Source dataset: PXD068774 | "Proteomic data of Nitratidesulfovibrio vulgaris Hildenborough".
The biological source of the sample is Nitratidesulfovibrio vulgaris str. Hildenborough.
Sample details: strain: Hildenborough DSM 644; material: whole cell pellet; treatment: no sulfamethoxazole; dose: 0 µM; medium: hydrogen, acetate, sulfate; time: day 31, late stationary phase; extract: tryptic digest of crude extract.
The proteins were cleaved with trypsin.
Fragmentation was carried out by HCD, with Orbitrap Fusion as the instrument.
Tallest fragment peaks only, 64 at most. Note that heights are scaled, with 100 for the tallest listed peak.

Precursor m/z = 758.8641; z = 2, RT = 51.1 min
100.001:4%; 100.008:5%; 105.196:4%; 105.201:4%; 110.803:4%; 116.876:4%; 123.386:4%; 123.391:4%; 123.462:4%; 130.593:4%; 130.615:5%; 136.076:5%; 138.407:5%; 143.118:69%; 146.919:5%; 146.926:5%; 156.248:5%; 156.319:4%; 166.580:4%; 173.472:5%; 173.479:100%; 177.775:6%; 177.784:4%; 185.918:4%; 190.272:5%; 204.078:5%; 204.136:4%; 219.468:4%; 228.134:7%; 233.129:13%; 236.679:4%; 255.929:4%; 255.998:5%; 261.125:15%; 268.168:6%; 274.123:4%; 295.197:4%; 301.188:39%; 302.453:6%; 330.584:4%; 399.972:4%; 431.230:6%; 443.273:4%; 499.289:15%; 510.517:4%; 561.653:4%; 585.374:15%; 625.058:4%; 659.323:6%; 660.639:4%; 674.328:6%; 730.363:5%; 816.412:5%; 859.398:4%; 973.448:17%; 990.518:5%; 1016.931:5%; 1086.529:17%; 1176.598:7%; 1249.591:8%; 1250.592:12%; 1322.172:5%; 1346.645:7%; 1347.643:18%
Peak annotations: 585.374 y5, 274.123 b2, 136.076 Y immonium
Peptide matches: {"LC[Carbamidomethyl]YENDHPITVR": "60%"}